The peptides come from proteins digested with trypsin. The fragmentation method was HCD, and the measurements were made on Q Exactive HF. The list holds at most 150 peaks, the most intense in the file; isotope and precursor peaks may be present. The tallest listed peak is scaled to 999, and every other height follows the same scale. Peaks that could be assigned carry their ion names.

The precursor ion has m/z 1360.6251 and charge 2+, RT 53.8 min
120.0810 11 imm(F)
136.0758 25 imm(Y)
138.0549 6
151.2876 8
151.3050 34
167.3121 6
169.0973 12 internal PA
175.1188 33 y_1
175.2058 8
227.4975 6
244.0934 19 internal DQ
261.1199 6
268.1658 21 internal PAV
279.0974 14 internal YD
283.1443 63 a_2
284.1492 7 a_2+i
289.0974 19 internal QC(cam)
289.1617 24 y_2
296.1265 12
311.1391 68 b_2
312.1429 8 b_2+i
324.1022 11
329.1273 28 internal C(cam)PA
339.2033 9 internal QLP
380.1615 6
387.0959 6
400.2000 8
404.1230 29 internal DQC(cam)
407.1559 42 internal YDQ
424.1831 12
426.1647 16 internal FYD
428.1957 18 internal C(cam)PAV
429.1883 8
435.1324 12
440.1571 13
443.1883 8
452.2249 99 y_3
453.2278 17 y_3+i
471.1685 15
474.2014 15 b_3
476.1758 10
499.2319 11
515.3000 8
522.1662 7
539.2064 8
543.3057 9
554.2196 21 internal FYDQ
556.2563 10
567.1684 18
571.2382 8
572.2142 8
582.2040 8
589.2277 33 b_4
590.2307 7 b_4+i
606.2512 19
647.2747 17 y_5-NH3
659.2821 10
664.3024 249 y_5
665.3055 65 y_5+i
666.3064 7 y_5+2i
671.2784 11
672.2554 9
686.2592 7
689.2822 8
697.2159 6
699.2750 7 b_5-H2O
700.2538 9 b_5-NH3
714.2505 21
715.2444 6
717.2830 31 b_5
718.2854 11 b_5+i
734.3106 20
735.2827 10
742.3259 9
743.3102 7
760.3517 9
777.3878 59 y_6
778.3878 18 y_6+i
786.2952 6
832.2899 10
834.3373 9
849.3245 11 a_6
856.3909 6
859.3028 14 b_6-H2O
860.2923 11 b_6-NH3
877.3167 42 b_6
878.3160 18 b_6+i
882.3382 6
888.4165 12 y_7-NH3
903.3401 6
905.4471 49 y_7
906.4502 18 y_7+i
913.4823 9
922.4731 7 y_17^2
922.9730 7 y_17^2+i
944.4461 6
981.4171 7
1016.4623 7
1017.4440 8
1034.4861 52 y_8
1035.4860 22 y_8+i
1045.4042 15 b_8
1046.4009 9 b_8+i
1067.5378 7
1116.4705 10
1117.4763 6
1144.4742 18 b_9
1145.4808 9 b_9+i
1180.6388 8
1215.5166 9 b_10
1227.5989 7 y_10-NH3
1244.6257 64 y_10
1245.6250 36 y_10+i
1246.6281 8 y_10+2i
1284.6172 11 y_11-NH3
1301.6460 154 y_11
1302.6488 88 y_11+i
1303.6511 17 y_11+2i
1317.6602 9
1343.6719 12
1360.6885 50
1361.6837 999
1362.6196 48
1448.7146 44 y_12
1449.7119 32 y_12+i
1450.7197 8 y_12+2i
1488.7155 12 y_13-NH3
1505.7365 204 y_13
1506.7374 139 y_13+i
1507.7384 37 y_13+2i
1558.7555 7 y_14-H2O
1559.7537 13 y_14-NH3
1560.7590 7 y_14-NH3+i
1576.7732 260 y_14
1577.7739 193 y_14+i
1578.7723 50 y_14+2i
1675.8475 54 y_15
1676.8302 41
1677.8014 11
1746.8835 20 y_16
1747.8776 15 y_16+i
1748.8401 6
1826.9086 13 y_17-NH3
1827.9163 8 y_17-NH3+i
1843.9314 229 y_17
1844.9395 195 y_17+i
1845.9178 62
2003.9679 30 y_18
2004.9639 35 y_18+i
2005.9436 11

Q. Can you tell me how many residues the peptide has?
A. The peptide has 23 residues.

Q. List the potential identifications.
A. YFYDQC(cam)PAVAGFGPIEQLPDYNR (very high, 99%)

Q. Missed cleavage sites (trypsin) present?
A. Missed sites: 0.

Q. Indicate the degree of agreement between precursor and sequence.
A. The calculated value is m/z 1360.6261, and the resulting error is -0.7 ppm.